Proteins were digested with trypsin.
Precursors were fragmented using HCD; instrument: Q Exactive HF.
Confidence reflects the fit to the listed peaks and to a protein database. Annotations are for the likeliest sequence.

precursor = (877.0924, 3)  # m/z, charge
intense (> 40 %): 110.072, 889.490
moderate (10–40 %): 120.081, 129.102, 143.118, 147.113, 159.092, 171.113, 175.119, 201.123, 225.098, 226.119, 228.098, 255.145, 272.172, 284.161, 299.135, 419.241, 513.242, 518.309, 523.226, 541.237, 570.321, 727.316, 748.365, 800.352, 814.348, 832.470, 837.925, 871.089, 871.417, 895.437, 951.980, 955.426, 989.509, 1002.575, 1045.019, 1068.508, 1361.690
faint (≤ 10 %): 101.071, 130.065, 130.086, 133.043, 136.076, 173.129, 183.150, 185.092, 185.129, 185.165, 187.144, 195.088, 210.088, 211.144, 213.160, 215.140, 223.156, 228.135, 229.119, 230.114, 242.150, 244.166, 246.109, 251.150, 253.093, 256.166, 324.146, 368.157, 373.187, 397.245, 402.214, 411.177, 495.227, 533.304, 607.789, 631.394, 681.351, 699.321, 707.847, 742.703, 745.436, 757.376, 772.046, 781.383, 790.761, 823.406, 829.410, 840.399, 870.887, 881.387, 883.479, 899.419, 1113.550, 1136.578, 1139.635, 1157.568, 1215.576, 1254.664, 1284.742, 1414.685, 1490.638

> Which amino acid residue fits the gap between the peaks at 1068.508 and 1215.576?
Subtraction gives 147.068, which matches the residue mass of phenylalanine (F) (147.068).

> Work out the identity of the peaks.
175.119 → y1
272.172 → y2
419.241 → y3
518.309 → y4
631.394 → y5
745.436 → y6
832.470 → y7
889.490 → y8
1002.575 → y9
1139.635 → y10
570.321 → y10²⁺
1254.664 → y11
1414.685 → y12
707.847 → y12²⁺
781.383 → y13²⁺
837.925 → y14²⁺
895.437 → y15²⁺
951.980 → y16²⁺
1045.019 → y17²⁺
1113.550 → y18²⁺
246.109 → b3
541.237 → b6
727.316 → b7
840.399 → b8
955.426 → b9
1068.508 → b10
1215.576 → b11
1490.638 → b13
814.348 → b14²⁺
870.887 → b15²⁺
255.145 → y2-NH3
402.214 → y3-NH3
829.410 → y14-NH3²⁺
228.098 → b3-H2O
299.135 → b4-H2O
523.226 → b6-H2O
513.242 → a6
699.321 → a7
871.089 → parent-H2O³⁺
871.417 → parent-NH3³⁺
143.118 → int LG-CO
171.113 → int LG
185.165 → int LV-CO
201.123 → int LD-CO
213.160 → int LV
223.156 → int HL-CO
225.098 → int SH
228.135 → int NL
229.119 → int LD
251.150 → int HL
253.093 → int DH
324.146 → int HW
411.177 → int SHW
110.072 → imm H
120.081 → imm F
133.043 → imm C(cam)
159.092 → imm W

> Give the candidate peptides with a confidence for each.
GSTASHWLDLFC[+57.0215]DHLGSNLVFPR
How sure: 99%

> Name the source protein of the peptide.
Interferon-induced very large GTPase 1 (Gvin1, Q80SU7), residues 2210 to 2232.

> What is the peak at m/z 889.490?
For m/z 889.490, the assignment is y8: the last 8 residues (GSNLVFPR), charge 1+.

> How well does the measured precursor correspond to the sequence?
We calculate m/z 877.0921, so the error is +0.4 ppm.

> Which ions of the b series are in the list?
b3, b6, b7, b8, b9, b10, b11, b13, b14 and b15.